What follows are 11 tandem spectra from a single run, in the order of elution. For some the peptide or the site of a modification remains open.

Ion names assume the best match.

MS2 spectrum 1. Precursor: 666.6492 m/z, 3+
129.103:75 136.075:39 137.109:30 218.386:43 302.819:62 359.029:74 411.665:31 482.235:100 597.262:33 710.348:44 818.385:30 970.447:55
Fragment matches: {"y4": 482.235, "y5": 597.262, "y6": 710.348, "y8": 970.447, "y14-H2O 2+": 818.385, "immonium Y": 136.075}
Candidate sequences: {"GGETSQRPSQPYIDYGSR": 0.60}

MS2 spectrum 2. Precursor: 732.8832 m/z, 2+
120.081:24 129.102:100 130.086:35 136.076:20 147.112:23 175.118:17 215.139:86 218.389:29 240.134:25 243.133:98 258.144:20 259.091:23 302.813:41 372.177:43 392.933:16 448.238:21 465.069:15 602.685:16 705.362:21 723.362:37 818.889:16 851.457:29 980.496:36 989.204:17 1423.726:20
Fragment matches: {"y1": 147.112, "y4": 448.238, "y6": 723.362, "y7": 851.457, "y8": 980.496, "b2": 243.133, "b3": 372.177, "y1-H2O": 129.102, "y1-NH3": 130.086, "y2-H2O": 258.144, "y6-H2O": 705.362, "a2": 215.139, "EE internal": 259.091, "immonium F": 120.081}
Candidate sequences: {"IEEIEKFQATEK": 0.99}
Mass error: +0.7 ppm
Backbone bonds with an ion: 7 of 11
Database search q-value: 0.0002
Termini: one end was not made by the enzyme

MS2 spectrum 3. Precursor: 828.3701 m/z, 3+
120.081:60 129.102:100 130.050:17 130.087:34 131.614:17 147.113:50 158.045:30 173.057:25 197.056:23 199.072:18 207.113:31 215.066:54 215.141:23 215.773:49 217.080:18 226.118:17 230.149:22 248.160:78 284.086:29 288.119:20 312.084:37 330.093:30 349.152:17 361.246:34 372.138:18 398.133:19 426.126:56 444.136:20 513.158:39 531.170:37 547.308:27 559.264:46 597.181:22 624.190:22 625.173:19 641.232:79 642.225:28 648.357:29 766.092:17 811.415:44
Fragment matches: {"y1": 147.113, "y2": 248.160, "y3": 361.246, "y5": 547.308, "y6": 648.357, "y7": 811.415, "b1": 158.045, "b2": 215.066, "b3": 330.093, "b4": 444.136, "b5": 531.170, "y1-H2O": 129.102, "y1-NH3": 130.087, "y2-H2O": 230.149, "b2-H2O": 197.056, "b3-H2O": 312.084, "b4-H2O": 426.126, "b5-H2O": 513.158, "a1": 130.050, "GD internal": 173.057, "SE-H2O internal": 199.072, "SE internal": 217.080, "SEA internal": 288.119, "SFGG internal": 349.152, "immonium F": 120.081}
Candidate sequences: {"(fo)-EGDNSEASFGGVDKNHYTGELTK": 0.90}
Mass error: +0.0 ppm
Backbone bonds with an ion: 11 of 22
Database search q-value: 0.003

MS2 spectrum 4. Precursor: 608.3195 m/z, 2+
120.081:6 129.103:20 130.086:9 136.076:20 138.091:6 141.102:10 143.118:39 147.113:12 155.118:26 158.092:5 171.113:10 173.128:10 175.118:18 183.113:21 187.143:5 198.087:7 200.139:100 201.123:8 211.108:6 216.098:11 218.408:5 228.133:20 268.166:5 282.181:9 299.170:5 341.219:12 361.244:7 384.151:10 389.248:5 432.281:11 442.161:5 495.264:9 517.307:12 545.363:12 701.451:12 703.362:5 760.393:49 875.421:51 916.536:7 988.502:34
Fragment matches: {"y1": 175.118, "y3": 389.248, "y4": 517.307, "y6": 703.362, "y7": 760.393, "y8": 875.421, "y9": 988.502, "b2": 228.133, "b3": 341.219, "y1-NH3": 158.092, "b2-NH3": 211.108, "a2": 200.139}
Candidate sequences: {"NLLDGGEQTLR": 0.99}
Mass error: -0.9 ppm
Backbone bonds with an ion: 7 of 10
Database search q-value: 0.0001
Termini: one end was not made by the enzyme

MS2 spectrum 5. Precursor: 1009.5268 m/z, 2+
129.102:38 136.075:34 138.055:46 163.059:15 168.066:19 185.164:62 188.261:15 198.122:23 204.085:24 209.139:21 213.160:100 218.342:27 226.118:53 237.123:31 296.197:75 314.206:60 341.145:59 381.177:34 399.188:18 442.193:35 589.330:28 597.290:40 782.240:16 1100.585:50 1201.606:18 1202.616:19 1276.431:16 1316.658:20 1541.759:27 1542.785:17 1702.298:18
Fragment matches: {"y5": 589.330, "y10": 1100.585, "y14": 1541.759, "b2": 213.160, "b3": 314.206, "b12": 1316.658, "y1-H2O": 129.102, "b3-H2O": 296.197, "a2": 185.164, "PQ-CO internal": 198.122, "PQ internal": 226.118, "PQD internal": 341.145, "PDSV internal": 399.188, "PQDT internal": 442.193, "immonium Y": 136.075}
Candidate sequences: {"LVTYPQDTPDSVIKDAQK": 0.90}
Mass error: +1.1 ppm
Backbone bonds with an ion: 6 of 17
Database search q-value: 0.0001
Termini: one end was not made by the enzyme

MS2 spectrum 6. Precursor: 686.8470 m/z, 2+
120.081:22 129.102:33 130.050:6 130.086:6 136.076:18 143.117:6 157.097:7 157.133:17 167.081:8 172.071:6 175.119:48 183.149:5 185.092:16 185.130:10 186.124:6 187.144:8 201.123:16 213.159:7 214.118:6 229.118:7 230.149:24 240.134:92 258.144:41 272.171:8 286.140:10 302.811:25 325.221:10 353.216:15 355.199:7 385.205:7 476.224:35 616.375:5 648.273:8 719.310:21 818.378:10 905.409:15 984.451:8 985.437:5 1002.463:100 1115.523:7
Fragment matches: {"y1": 175.119, "y3": 476.224, "y5": 648.273, "y6": 719.310, "y7": 818.378, "y8": 905.409, "y9": 1002.463, "b1": 157.097, "b2": 258.144, "y9-H2O": 984.451, "y9-NH3": 985.437, "b2-H2O": 240.134, "b3-H2O": 353.216, "a1": 129.102, "a2": 230.149, "PS-H2O internal": 167.081, "PS internal": 185.092, "PSVA internal": 355.199}
Candidate sequences: {"(fo)-KTIPSVAGDWDR": 0.40, "K(fo)TIPSVAGDWDR": 0.30, "KT(fo)IPSVAGDWDR": 0.15}
Positional isomers that this scan does not fully resolve.

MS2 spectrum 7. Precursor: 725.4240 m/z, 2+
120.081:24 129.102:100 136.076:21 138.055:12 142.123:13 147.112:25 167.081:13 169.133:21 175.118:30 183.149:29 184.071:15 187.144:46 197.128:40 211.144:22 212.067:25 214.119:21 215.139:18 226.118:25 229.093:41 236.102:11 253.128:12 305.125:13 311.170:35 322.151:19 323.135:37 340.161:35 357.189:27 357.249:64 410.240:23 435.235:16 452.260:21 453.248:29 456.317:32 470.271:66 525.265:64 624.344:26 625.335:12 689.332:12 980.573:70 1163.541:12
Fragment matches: {"y1": 147.112, "y3": 357.249, "y4": 456.317, "y9": 980.573, "b2": 229.093, "b3": 357.189, "b4": 470.271, "y1-H2O": 129.102, "b2-NH3": 212.067, "b3-NH3": 340.161, "b4-H2O": 452.260, "b4-NH3": 453.248, "PVN internal": 311.170, "PVNV internal": 410.240, "PVNVD internal": 525.265}
Candidate sequences: {"NNKIPVNVDVPIK": 0.99}
Mass error: -1.1 ppm
Backbone bonds with an ion: 6 of 12
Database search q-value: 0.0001
Termini: one end was not made by the enzyme

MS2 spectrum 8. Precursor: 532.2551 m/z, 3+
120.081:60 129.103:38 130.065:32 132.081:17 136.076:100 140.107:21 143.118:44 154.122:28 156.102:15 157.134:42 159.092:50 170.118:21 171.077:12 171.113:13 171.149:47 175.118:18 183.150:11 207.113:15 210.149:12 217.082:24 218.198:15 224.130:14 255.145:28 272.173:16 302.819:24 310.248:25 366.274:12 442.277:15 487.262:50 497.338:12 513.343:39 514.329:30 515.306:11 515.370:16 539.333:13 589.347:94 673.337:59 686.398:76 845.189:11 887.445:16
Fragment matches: {"y1": 175.118, "y2": 272.173, "y4": 487.262, "y5": 673.337, "y7": 887.445, "b2": 171.113, "y2-NH3": 255.145, "a2": 143.118, "immonium F": 120.081, "immonium W": 159.092}
Candidate sequences: {"AVSSSFEDVWSQPR": 0.90}
Mass error: +0.7 ppm
Backbone bonds with an ion: 6 of 13
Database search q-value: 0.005

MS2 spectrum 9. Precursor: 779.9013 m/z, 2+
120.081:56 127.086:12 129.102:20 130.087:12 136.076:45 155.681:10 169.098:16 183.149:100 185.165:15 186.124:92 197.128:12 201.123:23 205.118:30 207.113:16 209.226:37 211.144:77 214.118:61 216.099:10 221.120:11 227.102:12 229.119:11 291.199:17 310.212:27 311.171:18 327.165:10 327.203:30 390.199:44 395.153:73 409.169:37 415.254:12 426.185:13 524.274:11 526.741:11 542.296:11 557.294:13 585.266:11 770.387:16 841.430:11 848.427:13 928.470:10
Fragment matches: {"y2": 205.118, "y4": 415.254, "b2": 214.118, "b3": 327.203, "b5": 542.296, "b9": 928.470, "a2": 186.124, "PIV internal": 310.212}
Candidate sequences: {"NVINTLDASSEPIVS": 0.99}
Mass error: -0.4 ppm
Backbone bonds with an ion: 6 of 14
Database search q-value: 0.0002
Termini: one end was not made by the enzyme

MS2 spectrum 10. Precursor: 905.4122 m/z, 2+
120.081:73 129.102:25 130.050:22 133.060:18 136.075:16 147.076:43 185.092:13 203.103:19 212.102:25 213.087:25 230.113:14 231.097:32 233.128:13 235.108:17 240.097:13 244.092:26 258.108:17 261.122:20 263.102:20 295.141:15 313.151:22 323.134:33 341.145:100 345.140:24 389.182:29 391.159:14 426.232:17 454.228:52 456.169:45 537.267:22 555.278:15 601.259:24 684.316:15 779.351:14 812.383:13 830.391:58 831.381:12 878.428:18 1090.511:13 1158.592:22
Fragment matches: {"y2": 147.076, "y9": 830.391, "y11": 1090.511, "b2": 231.097, "y3-H2O": 258.108, "y9-H2O": 812.383, "b2-H2O": 213.087, "b3-H2O": 341.145, "b4-H2O": 456.169, "a2": 203.103, "PGG internal": 212.102, "TQ internal": 230.113, "PY-CO internal": 233.128, "DF-CO internal": 235.108, "QD internal": 244.092, "PY internal": 261.122, "DF internal": 263.102, "TQD internal": 345.140, "QDF internal": 391.159, "PGGEI internal": 454.228, "PGGEIT internal": 555.278, "PYPGGE internal": 601.259, "immonium F": 120.081, "immonium Y": 136.075}
Candidate sequences: {"ETQDFVPYPGGEITEGA": 0.80}

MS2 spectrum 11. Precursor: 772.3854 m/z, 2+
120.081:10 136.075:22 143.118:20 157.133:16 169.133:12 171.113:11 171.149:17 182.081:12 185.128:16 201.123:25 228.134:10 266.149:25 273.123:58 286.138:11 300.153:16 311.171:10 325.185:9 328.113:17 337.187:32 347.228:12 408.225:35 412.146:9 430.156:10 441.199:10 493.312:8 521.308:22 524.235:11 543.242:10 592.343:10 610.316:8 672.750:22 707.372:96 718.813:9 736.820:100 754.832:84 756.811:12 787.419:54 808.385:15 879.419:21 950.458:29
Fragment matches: {"y1": 182.081, "b2": 171.113, "b3": 286.138, "b6": 543.242, "b9": 808.385, "b10": 879.419, "b11": 950.458, "a2": 143.118, "immonium Y": 136.075}
Candidate sequences: {"IGDEGAPPAAALADIY": 0.90}
Mass error: -0.2 ppm
Backbone bonds with an ion: 7 of 15
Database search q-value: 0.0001
Termini: one end was not made by the enzyme

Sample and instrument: Sample details: material: conidial surface peptides (trypsin shaving); medium: potato dextrose agar. Digestion enzyme: trypsin. Instrument for these spectra: Q Exactive HF.